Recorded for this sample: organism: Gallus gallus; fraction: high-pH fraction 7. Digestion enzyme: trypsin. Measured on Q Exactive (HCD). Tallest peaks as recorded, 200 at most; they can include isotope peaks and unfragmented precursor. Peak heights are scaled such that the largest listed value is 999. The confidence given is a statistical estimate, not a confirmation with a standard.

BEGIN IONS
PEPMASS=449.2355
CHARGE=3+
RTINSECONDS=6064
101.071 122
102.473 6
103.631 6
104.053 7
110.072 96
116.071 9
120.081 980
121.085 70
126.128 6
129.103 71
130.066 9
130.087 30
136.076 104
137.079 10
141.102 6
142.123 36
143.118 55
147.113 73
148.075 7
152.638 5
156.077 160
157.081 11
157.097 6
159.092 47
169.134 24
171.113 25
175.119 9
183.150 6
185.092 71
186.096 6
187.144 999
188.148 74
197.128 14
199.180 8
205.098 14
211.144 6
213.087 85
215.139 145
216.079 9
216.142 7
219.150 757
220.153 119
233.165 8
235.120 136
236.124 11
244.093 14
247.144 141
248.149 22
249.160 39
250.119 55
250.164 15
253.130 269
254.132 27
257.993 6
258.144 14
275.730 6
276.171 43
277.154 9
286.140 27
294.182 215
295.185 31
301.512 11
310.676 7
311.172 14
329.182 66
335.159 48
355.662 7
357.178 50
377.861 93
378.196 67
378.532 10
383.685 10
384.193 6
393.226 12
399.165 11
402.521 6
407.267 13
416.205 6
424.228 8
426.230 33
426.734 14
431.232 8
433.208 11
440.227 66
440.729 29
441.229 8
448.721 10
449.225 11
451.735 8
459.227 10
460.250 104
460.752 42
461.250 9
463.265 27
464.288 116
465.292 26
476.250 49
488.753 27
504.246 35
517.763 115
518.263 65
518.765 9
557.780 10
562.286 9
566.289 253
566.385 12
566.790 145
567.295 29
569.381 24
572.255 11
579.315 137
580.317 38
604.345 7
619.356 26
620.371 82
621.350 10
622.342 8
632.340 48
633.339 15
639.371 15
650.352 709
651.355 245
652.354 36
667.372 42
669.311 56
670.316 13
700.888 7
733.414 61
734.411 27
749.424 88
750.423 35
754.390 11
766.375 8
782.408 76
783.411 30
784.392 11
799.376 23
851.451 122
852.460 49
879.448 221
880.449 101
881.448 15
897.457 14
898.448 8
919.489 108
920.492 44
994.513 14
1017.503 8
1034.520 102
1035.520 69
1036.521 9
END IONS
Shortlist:
1) TLPDWNRPLPH (fairly high)
Modified residues: none
Elemental formula: C62H92N18O16
Theoretical neutral mass: 1344.6939 Da
Precursor error: -6.8 ppm
Intensity explained: 37%
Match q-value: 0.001
Protein: Structural maintenance of chromosomes flexible hinge domain-containing protein 1 (SMCHD1, A0A8V0X257)
Location: 1780-1790
Peptide ends: one end was not made by the enzyme
Order not fixed by the main ion series: T1-L2, N6-R7, P8-L9
Peak assignments: Imm-H 110.072; y1 156.077; y1 iso1 157.081; Imm-W 159.092; a2 187.144; a2 iso1 188.148; b2-H2O 197.128; b2 215.139; b2 iso1 216.142; y2-H2O 235.120; y2-H2O iso1 236.124; y2 253.130; y2 iso1 254.132; b3-H2O 294.182; b3-H2O iso1 295.185; y9+++ 377.861; y9+++ iso1 378.196; y9+++ iso2 378.532; internal PDW 399.165; y7-NH3++ 451.735; y7++ 460.250; y7++ iso1 460.752; y7++ iso2 461.250; y4 463.265; y8++ 517.763; y8++ iso1 518.263; y8++ iso2 518.765; y9-NH3++ 557.780; y9++ 566.289; y9++ iso1 566.790; y9++ iso2 567.295; internal DWNR 572.255; internal PDWNR 669.311; internal PDWNR iso1 670.316; y6 733.414; y7 919.489; y7 iso1 920.492; y8 1034.520; y8 iso1 1035.520; y8 iso2 1036.521